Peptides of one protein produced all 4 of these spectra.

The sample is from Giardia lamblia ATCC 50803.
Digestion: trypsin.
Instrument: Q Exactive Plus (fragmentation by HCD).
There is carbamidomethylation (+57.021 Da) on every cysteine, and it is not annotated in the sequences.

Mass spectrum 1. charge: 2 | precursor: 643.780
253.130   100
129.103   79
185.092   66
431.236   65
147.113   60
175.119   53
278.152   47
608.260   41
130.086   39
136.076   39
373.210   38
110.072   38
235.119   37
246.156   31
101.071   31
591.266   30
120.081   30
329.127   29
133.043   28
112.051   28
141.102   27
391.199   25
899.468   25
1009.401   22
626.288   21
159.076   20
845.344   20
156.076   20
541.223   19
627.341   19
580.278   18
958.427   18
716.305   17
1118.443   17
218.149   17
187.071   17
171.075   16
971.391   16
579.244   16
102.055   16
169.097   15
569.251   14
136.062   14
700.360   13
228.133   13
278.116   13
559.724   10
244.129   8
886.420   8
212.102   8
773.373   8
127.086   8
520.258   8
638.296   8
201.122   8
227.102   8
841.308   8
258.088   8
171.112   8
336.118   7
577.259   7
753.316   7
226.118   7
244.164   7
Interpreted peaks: 147.113 = y1 +K; 278.152 = y2 +M; 579.244 = y5 +GED; 716.305 = y6 +H; 845.344 = y7 +E; 958.427 = y8 +I; 608.260 = y10 2+ +PC; 169.097 = b2 +AP; 329.127 = b3 +C; 1009.401 = b9; 129.103 = y1-H2O; 130.086 = y1-NH3; 141.102 = a2; 102.055 = imm E; 110.072 = imm H; 133.043 = imm C(cam)
Best hit: APCIEHGEDMK, 99%

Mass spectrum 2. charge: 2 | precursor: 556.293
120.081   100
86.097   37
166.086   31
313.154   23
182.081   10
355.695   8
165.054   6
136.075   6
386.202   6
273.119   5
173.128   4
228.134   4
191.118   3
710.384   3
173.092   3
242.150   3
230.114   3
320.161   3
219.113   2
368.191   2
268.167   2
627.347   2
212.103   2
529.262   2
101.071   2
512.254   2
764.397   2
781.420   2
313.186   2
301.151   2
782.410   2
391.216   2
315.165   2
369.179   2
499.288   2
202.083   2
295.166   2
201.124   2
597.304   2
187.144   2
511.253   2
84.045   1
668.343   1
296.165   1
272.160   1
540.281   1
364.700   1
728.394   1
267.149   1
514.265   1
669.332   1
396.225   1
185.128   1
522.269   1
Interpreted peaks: 166.086 = y1 +F; 313.154 = y2 +F; 228.134 = b2 +IN; 315.165 = b3 +S; 386.202 = b4 +A; 499.288 = b5 +L; 627.347 = b6 +Q; 728.394 = b7 +T; 368.191 = b4-H2O; 369.179 = b4-NH3; 710.384 = b7-H2O; 781.420 = b8-H2O; 782.410 = b8-NH3; 173.092 = int(TA); 185.128 = int(AL); 191.118 = int(AF-CO); 202.083 = int(NS); 212.103 = int(QT-H2O); 219.113 = int(AF); 230.114 = int(QT); 242.150 = int(LQ); 272.160 = int(SAL); 273.119 = int(NSA); 301.151 = int(QTA); 313.186 = int(ALQ); 320.161 = int(TAF); 84.045 = imm Q-NH3; 86.097 = imm L/I; 101.071 = imm Q; 120.081 = imm F
Best hit: INSALQTAFF, 99%

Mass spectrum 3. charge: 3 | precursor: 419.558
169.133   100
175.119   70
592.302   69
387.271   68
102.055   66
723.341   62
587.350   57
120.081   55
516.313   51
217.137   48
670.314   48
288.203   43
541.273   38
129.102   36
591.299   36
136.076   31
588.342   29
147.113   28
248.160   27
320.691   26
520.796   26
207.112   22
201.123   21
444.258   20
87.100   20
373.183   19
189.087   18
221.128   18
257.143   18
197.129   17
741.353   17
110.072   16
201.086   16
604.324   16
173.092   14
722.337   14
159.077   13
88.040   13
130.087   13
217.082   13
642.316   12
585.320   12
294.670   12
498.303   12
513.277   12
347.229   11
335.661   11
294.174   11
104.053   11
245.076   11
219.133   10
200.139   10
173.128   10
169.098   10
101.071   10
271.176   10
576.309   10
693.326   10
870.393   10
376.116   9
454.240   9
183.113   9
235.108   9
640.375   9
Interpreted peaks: 175.119 = y1 +R; 288.203 = y2 +L; 387.271 = y3 +V; 516.313 = y4 +E; 587.350 = y5 +A; 520.796 = y9 2+; 585.320 = y10 2+ +E; 217.082 = b2 +SE; 373.183 = b3 +R; 541.273 = b5 +PA; 670.314 = b6 +E; 335.661 = b6 2+; 741.353 = b7 +A; 870.393 = b8 +E; 271.176 = y2-NH3; 498.303 = y4-H2O; 576.309 = y10-H2O 2+; 723.341 = b7-H2O; 189.087 = a2; 513.277 = a5; 642.316 = a6; 454.240 = int(ERPA); 102.055 = imm E
Best hit: SERPAEAEVLR, 99%

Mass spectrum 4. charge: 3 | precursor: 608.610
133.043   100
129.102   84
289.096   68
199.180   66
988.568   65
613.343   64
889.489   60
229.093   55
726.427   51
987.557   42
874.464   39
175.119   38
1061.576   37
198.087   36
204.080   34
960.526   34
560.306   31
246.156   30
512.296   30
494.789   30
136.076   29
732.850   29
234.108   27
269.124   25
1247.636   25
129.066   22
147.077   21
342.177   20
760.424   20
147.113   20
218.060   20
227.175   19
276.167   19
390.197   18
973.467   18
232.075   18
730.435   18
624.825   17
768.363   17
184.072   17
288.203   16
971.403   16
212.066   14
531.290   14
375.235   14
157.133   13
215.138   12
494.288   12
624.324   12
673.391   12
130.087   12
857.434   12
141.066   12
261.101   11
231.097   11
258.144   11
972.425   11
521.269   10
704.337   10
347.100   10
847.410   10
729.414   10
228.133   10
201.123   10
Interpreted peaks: 175.119 = y1 +R; 276.167 = y2 +T; 375.235 = y3 +V; 512.296 = y4 +H; 613.343 = y5 +T; 726.427 = y6 +I; 889.489 = y7 +Y; 960.526 = y8 +A; 1061.576 = y9 +T; 531.290 = y9 2+; 1247.636 = y11 +GE; 624.324 = y11 2+; 704.337 = y12 2+ +C; 732.850 = y13 2+ +G; 768.363 = y14 2+ +A; 129.066 = b2 +GA; 289.096 = b3 +C; 494.288 = y4-H2O; 261.101 = a3; 347.100 = int(CGE); 133.043 = imm C(cam); 136.076 = imm Y; 624.825 = y11 2+ 13C
Best hit: GACAGCGETAYITHVTR, 99%

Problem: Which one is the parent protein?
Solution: Pyruvate-flavodoxin oxidoreductase (GL50803_0017063, A8B852, Giardia intestinalis).

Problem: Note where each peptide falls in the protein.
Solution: INSALQTAFF (564-573), GACAGCGETAYITHVTR (835-851), APCIEHGEDMK (1103-1113), SERPAEAEVLR (1165-1175).

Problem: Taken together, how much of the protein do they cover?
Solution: 4% coverage, from 49 of 1199 residues.